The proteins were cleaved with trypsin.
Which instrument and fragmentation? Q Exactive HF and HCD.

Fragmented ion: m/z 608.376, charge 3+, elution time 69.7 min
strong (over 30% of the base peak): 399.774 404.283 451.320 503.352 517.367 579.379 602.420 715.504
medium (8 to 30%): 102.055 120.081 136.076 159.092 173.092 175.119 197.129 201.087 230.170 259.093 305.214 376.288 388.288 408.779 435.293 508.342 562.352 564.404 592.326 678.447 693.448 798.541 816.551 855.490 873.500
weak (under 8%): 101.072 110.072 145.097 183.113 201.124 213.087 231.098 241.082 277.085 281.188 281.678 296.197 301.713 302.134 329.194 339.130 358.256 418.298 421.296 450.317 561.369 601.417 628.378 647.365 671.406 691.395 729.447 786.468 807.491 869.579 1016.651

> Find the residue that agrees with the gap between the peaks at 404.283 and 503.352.
Peak-to-peak difference 99.069; matches valine (V), residue mass 99.068.

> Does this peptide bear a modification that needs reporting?
Yes, list a TMTpro tag on the N-terminus and a TMTpro tag on K11.

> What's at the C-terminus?
K (lysine).

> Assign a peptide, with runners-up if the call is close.
(tmtpro)-VVVLTAEEVQK(tmtpro) [secure, 99%]

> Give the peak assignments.
451.320 (y1), 602.420 (b3), 503.352 (b2), 404.283 (b1), 579.379 (y2), 715.504 (b4), 562.352 (y2-NH3), 305.214 (tag ion), 102.055 (imm. E), 798.541 (b5-H2O), 201.087 (internal AE), 816.551 (b5), 678.447 (y3), 173.092 (internal TA), 259.093 (internal EE), 376.288 (a1), 561.369 (y2-H2O), 241.082 (internal EE-H2O), 302.134 (internal TAE), 281.678 (y2-NH3++), 869.579 (b6-H2O), 145.097 (internal TA-CO), 231.098 (internal EE-CO), 807.491 (y4), 101.072 (imm. Q)